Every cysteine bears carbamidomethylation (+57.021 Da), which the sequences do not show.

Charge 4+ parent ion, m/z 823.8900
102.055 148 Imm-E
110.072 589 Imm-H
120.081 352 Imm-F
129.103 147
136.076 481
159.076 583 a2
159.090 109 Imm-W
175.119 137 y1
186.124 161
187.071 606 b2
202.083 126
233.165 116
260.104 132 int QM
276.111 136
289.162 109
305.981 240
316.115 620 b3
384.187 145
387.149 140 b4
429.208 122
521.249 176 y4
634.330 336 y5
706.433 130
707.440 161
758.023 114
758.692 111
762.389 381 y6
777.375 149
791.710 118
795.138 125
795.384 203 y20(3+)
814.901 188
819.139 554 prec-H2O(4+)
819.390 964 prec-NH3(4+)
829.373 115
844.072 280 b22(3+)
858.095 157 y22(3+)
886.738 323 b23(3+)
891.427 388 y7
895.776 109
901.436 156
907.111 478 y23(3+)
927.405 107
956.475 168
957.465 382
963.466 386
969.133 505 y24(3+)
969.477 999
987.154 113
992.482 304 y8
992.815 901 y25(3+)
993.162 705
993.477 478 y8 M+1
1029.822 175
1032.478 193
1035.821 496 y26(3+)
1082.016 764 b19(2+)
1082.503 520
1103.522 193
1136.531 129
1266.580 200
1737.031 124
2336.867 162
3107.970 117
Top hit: DAEAWFTSRTEELNREVAGHTEQLQMSR via the M+1 peak, uncertain; or DAEAWFTSRTEELN[Deamidated]REVAGHTEQLQMSR, outside chance
The extra dalton could be deamidation or an isotope peak.

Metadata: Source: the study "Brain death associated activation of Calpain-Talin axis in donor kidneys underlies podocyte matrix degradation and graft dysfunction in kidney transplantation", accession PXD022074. The sample was obtained from Homo sapiens. Recorded for this sample: run type: fraction series; material: kidney cortex biopsy, pooled; fraction: gel slice 15. Enzymatic digestion was performed using trypsin. MS instrument: Q Exactive HF.